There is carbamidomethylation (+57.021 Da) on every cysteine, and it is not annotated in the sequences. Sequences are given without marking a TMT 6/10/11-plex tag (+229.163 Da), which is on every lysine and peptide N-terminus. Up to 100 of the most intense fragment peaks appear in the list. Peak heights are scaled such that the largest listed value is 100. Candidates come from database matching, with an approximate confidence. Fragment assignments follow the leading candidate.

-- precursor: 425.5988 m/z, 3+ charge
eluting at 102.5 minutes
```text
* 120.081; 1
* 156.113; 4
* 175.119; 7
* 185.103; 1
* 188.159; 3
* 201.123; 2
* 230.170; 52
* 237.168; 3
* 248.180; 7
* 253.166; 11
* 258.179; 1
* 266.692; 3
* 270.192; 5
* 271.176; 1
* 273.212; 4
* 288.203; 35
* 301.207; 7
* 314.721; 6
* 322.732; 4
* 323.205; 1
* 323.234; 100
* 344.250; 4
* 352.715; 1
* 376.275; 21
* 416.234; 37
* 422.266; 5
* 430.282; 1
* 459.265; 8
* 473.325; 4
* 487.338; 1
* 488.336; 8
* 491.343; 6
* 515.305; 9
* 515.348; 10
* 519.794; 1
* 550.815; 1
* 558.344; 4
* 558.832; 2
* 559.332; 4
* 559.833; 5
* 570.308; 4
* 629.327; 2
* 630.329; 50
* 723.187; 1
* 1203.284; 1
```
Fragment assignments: 175.119 y1+, 288.203 y2+, 323.234 y3++, 430.282 y5++, 301.207 b1+, 416.234 b2+, 515.305 b3+, 630.329 b4+, 270.192 y2-H2O+, 271.176 y2-NH3+, 314.721 y3-NH3++, 273.212 a1+, 230.170 whole tag
Rank 1: ADVDKIR (prob. 98%)
Modifications: only the fixed ones; Monoisotopic mass: 1273.7760 Da; Precursor mass error: -1.1 ppm; Cleavages seen: 6 of 6; Neutral mass: 1273.775 Da; Residues the ladder does not order: none

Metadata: The sample originates from Homo sapiens. Conditions of this sample: material: lung tissue; clinical group: never-smoker lung adenocarcinoma without EGFR or ALK alteration; extract: tryptic peptides, high-pH reversed-phase fraction, global proteome; fraction: 17. Protein cleavage by trypsin. The spectra come from Q Exactive, and fragmentation was by HCD.